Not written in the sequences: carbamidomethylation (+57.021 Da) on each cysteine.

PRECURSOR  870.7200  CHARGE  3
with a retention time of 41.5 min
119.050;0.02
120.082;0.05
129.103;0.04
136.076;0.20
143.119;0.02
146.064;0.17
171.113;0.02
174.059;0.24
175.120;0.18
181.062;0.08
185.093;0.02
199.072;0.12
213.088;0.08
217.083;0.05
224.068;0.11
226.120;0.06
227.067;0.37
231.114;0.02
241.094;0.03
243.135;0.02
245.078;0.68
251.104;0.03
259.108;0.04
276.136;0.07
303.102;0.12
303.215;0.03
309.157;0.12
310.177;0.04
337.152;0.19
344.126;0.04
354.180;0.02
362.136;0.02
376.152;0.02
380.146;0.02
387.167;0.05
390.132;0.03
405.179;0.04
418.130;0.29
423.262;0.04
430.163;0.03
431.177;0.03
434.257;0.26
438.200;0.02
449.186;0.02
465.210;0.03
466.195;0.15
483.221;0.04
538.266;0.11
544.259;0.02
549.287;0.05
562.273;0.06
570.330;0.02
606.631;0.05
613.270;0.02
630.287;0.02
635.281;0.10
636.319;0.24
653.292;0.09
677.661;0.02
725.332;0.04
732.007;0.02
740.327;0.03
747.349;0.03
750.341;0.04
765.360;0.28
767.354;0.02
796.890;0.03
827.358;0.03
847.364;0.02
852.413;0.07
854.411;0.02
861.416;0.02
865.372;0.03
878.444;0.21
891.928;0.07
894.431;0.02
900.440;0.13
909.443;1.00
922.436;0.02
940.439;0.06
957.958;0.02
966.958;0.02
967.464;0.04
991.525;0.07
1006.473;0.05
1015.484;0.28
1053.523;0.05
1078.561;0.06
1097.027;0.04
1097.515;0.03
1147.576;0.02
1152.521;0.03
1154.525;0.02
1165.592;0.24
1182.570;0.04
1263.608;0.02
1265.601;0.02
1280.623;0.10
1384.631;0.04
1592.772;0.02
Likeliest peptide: (ac)-MEDYPDPQSANHMNSSLLSLYR (good)
Elemental formula: C111H168N30O39S2
Share of listed intensity explained: 39%
Cleavages seen: 8 of 21
Protein: Nuclear valosin-containing protein-like (NVL, O15381)
Location: 107-128
Organism: Homo sapiens
Neutral mass: 2609.138 Da
Assignments: 136.08 [imm. Y]; 146.06 [a1]; 174.06 [b1]; 175.12 [y1]; 303.10 [b2]; 390.13 [a3]; 418.13 [b3]; 635.28 [int. PQSANH]; 796.89 [y14++]; 852.41 [y15-NH3++]; 900.44 [y16-H2O++]; 909.44 [y16++]; 957.96 [y17-H2O++]; 966.96 [y17++]; 967.46 [y17++ isotope]; 1006.47 [y18-H2O++]; 1015.48 [y18++]; 1097.03 [y19++]; 1154.53 [y20++]; 1165.59 [y10-H2O]; 1592.77 [y14]

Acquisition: The specimen is from Homo sapiens. The method of fragmentation was HCD.